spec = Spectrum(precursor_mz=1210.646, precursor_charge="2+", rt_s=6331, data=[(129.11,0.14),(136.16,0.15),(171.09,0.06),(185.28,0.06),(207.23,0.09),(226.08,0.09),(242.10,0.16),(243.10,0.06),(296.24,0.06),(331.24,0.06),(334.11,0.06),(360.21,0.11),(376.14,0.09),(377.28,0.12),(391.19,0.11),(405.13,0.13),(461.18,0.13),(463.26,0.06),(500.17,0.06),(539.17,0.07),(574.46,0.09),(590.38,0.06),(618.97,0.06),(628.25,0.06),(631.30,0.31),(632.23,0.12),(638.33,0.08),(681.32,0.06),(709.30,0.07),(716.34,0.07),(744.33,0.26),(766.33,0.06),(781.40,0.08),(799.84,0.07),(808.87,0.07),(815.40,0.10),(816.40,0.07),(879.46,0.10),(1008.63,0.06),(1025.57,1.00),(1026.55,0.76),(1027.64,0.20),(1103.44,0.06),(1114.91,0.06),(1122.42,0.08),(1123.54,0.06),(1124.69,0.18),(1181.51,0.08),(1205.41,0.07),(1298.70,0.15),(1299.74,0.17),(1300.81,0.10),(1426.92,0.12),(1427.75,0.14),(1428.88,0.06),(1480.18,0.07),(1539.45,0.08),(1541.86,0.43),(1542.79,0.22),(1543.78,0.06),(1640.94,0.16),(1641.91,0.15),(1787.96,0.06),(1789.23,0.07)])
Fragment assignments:
y3 +GQR	360.21
y4 +T	461.18
y5 +L	574.46
y6 +G	631.30
y7 +I	744.33
y8 +A	815.40
y10 +PL	1025.57
y11 +V	1124.69
y13 +SS	1298.70
y14 +Q	1426.92
y15 +D	1541.86
y16 +V	1640.94
y17 +F	1787.96
b2 +GI	171.09
b3 +A	242.10
b4 +Y	405.13
b8	879.46
b10 +DQ	1122.42
a4	377.28
a11	1181.51
Y immonium	136.16
y6 isotope	632.23
y10 isotope	1026.55
b10 isotope	1123.54
y15 isotope	1542.79
y16 isotope	1641.91
Leading candidate: GIAYVEFVDQSSVPLAIGLTGQR
Match confidence: 0.99
Could also be: none
Chemical formula: C109H174N28O34 | Monoisotopic mass: 2419.2747 Da | Explained intensity: 63% | Bonds covered: 16 of 22 | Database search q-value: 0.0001 | Source protein: RNA-binding protein 39 (MGC81970, A0A1L8EMM7) | Taxon: Xenopus laevis | Order taken from the database: G1-I2, V5-E6, P14-L15, G21-R23

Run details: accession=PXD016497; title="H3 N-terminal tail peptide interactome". In terms of species, the sample is from Xenopus laevis. The sample: material: egg extract; extract: biotinylated H3.3 N-terminal tail peptide pull-down, streptavidin beads. The protease used was trypsin. Spectra were recorded on Orbitrap Fusion using HCD fragmentation. The fragment scans are low resolution (about ±0.5 m/z).